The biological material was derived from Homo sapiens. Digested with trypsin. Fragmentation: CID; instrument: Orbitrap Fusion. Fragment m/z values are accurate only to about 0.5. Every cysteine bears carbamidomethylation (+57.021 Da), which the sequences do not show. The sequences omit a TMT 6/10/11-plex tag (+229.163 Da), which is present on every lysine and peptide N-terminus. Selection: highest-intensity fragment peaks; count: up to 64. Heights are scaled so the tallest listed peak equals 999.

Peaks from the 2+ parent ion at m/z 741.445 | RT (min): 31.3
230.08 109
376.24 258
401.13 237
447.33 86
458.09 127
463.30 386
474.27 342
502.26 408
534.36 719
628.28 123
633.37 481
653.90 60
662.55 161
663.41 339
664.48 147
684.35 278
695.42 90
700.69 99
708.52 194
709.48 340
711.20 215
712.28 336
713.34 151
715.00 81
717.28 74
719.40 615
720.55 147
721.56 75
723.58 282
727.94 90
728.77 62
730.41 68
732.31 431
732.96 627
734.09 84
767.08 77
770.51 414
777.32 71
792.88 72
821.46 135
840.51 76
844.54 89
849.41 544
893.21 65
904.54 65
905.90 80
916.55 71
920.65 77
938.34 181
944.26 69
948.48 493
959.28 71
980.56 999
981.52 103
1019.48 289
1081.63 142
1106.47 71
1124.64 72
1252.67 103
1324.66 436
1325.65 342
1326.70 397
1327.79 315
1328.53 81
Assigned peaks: 376.24 [y1 +K]; 463.30 [y2 +S]; 534.36 [y3 +A]; 633.37 [y4 +V]; 770.51 [y5 +H]; 980.56 [y7 +PL]; 1081.63 [y8 +T]; 401.13 [b2 +GN]; 502.26 [b3 +T]; 712.28 [b5 +PL]; 849.41 [b6 +H]; 948.48 [b7 +V]; 1019.48 [b8 +A]; 1106.47 [b9 +S]; 695.42 [b5-NH3]; 474.27 [a3]; 684.35 [a5]; 821.46 [a6]; 920.65 [a7]; 732.31 [p-H2O^2]; 713.34 [b5+i]; 981.52 [y7+i]
Candidate peptides:
* GNTPLHVASK - almost certain
Modifications: only the fixed ones; Chemical formula: C60[13C]8H114N16[15N]2O18; Explained intensity: 52%; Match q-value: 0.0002; Measured neutral mass: 1480.875 Da